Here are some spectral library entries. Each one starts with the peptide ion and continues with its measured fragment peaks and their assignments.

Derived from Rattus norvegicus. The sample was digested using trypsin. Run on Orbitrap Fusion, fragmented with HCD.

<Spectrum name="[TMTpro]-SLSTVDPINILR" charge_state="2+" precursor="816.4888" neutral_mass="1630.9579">
<mass_to_charge>120.081 136.076 158.093 159.092 169.097 175.108 175.119 183.150 199.108 200.140 201.124 202.083 211.145 212.104 213.087 222.157 227.103 228.135 230.171 232.177 233.180 271.177 284.125 288.203 303.346 305.215 318.112 323.225 325.187 348.257 364.251 388.289 392.247 404.283 410.277 418.299 438.272 451.321 498.305 505.331 508.344 515.331 520.342 548.375 551.356 562.317 592.363 598.284 611.349 663.363 675.399 693.411 708.440 712.363 721.461 725.468 774.469 811.462 907.509 1471.825 1473.835 1474.837 1475.840 1478.850</mass_to_charge>
<i>91 76 39 19 16 18 248 50 13 22 16 14 20 13 40 13 87 54 129 22 37 43 72 37 28 126 23 17 147 47 16 35 78 21 20 100 80 138 21 42 15 15 48 14 21 14 39 16 13 33 15 49 55 43 15 999 39 15 117 49 17 41 48 14</i>
<label>"" "" "y1-NH3" "" "" "" "y1" "internal PI-CO" "" "internal IN-CO" "internal LS" "" "internal PI" "" "internal DP" "" "" "internal IN" "" "" "" "y2-NH3" "" "y2" "" "intact tag" "" "" "internal PIN" "" "a1" "" "b1" "" "" "" "internal PINI" "" "y4-NH3" "b2" "" "y4" "" "" "internal PINIL" "" "b3" "" "" "" "b4-H2O" "b4" "y6-NH3" "" "" "y6" "b5-H2O" "" "b6" "" "" "" "" ""</label>
</Spectrum>
Match confidence: 99%

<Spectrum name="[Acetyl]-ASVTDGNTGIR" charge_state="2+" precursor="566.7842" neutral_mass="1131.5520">
<mass_to_charge>141.066 141.102 143.118 158.093 159.077 159.113 171.077 171.113 172.072 173.093 173.129 175.119 183.077 187.108 189.087 201.087 201.124 216.098 217.082 254.150 256.093 269.088 270.145 271.177 272.161 273.120 274.104 282.145 287.099 288.156 288.203 300.156 312.130 313.115 328.198 330.141 343.125 345.225 370.136 388.147 411.236 427.158 428.142 429.246 445.169 446.273 511.179 528.206 529.190 543.289 560.317 573.312 599.328 600.311 617.338 714.354 715.337 732.365 789.386 815.402 816.389 833.412 843.396 932.481</mass_to_charge>
<i>48 67 50 127 24 579 47 37 32 25 40 416 337 102 39 315 79 39 86 247 35 27 54 66 93 49 27 185 26 68 38 46 45 33 87 34 26 115 31 48 37 40 29 89 32 110 33 31 24 63 60 36 44 75 999 35 45 416 137 71 44 781 41 40</i>
<label>"internal TG-H2O" "" "internal GI-CO" "y1-NH3" "internal TG" "internal SV-CO" "" "internal GI" "internal GN" "a2" "internal VT-CO" "y1" "b2-H2O" "internal SV" "internal TD-CO" "b2" "internal VT" "internal NT" "internal TD" "" "internal TDG-H2O" "" "internal SVT-H2O" "y2-NH3" "a3" "internal GNT" "internal TDG" "b3-H2O" "internal DGN" "internal SVT" "y2" "b3" "" "" "y3-NH3" "internal GNTG" "" "y3" "" "internal TDGN" "" "" "" "y4-NH3" "" "y4" "" "" "" "y5-NH3" "y5" "" "y6-H2O" "y6-NH3" "y6" "y7-H2O" "y7-NH3" "y7" "" "y8-H2O" "y8-NH3" "y8" "" "y9"</label>
</Spectrum>
Match confidence: 99%

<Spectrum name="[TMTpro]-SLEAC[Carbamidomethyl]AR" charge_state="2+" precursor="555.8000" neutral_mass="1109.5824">
<mass_to_charge>136.076 141.066 158.093 169.098 175.119 181.061 185.092 186.124 187.108 201.087 201.124 204.081 211.119 212.104 215.049 226.144 226.150 229.130 230.171 232.076 233.181 243.134 246.157 250.086 305.215 314.172 343.108 364.252 372.134 374.237 389.161 392.247 406.187 451.321 458.240 460.198 473.239 477.225 477.244 477.337 505.332 589.242 606.268 606.380 634.375 677.413 691.309 705.412 774.433 837.448 863.403 865.443 881.426 932.432 935.438 936.440 938.450 949.456 950.455 953.467 956.474 978.450 980.457 983.472</mass_to_charge>
<i>28 26 281 26 999 27 37 30 25 39 47 88 24 81 27 80 133 178 99 157 30 64 165 24 102 101 40 38 26 28 154 161 32 46 29 75 26 601 29 29 196 26 45 27 407 32 24 297 41 46 27 26 98 164 42 176 126 635 827 704 461 70 46 26</i>
<label>"" "" "y1-NH3" "" "y1" "" "" "" "" "internal EA" "" "internal AC[Carbamidomethyl]-CO" "" "" "" "" "" "y2-NH3" "" "internal AC[Carbamidomethyl]" "" "internal LE" "y2" "" "intact tag" "internal LEA" "" "a1" "" "" "y3-NH3" "b1" "y3" "" "" "y4-NH3" "" "y4" "" "a2" "b2" "y5-NH3" "y5" "a3" "b3" "a4" "" "b4" "" "a5" "" "b5" "" "" "" "" "" "" "" "" "" "" "" ""</label>
</Spectrum>
Match confidence: 99%

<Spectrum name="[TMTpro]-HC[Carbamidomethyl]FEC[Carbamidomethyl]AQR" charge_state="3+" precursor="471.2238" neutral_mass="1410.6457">
<mass_to_charge>120.081 120.083 151.097 154.061 155.093 157.109 158.093 175.119 189.103 200.103 204.081 207.643 221.641 226.014 226.029 226.035 226.040 230.154 230.171 232.076 235.090 248.194 251.204 252.098 256.151 262.101 263.085 268.141 269.124 272.070 276.167 277.119 280.112 286.151 287.659 290.081 298.097 301.656 303.178 303.344 304.231 305.215 308.107 340.162 343.108 357.189 360.134 361.193 374.215 398.284 414.279 437.150 439.712 442.274 511.296 517.220 534.246 574.310 602.305 645.279 663.289 810.357 953.361 970.389</mass_to_charge>
<i>311 15 16 35 15 16 89 330 27 45 59 715 200 56 19 32 20 177 52 57 16 61 48 37 167 27 75 52 50 41 24 43 205 103 248 44 16 118 47 18 46 339 38 53 43 41 40 49 105 15 641 55 15 999 62 57 323 31 52 124 253 175 30 136</i>
<label>"imm(F)" "" "" "" "" "y1-H2O" "y1-NH3" "y1" "" "internal AQ" "internal C[Carbamidomethyl]A-CO" "" "b1^2" "" "" "" "" "" "" "internal C[Carbamidomethyl]A" "" "" "" "" "" "" "" "" "" "internal EC[Carbamidomethyl]-H2O" "" "internal FE" "internal C[Carbamidomethyl]F-CO" "y2-NH3" "" "internal EC[Carbamidomethyl]" "" "b2^2" "y2" "" "" "intact tag" "internal C[Carbamidomethyl]F" "" "" "y3-NH3" "internal C[Carbamidomethyl]AQ" "" "y3" "" "a1" "internal C[Carbamidomethyl]FE" "b4^2" "b1" "" "y4-NH3" "y4" "a2" "b2" "y5-H2O" "y5" "y6" "y7-NH3" "y7"</label>
</Spectrum>
Match confidence: 99%